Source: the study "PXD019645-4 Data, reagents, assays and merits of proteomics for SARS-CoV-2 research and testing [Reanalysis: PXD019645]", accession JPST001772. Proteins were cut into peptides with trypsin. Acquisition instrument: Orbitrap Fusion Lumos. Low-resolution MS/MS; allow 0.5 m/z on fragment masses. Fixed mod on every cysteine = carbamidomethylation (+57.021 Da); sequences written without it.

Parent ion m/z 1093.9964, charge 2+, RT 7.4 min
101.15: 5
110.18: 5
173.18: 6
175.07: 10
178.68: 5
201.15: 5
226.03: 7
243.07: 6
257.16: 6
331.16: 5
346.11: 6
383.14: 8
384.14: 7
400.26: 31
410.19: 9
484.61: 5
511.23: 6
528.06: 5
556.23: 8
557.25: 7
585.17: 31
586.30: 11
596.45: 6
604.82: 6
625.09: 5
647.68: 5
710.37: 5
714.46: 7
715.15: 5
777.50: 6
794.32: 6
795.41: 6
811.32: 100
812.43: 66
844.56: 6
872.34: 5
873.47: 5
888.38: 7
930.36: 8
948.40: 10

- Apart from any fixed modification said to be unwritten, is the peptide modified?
  Negative.

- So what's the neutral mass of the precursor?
  Multiplying (m/z − 1.00728) by 2 gives a neutral mass of 2185.978 Da.

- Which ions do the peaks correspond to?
  175.07	y1
400.26	y3
585.17	y5
714.46	y6
811.32	y7
948.40	y8
201.15	b2
557.25	b7
888.38	b10
383.14	y3-17
511.23	y4-17
794.32	y7-17
930.36	y8-18
173.18	a2
110.18	immonium H
586.30	y5 isotope
812.43	y7 isotope

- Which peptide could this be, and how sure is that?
  LSGGQGGESDGFFHPEGQPQR
Certainty: high

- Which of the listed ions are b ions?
  b2, b7 and b10.

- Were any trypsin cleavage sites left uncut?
  No site was missed.

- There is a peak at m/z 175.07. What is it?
  m/z 175.07 = y1; the last residue (R), charge 1+.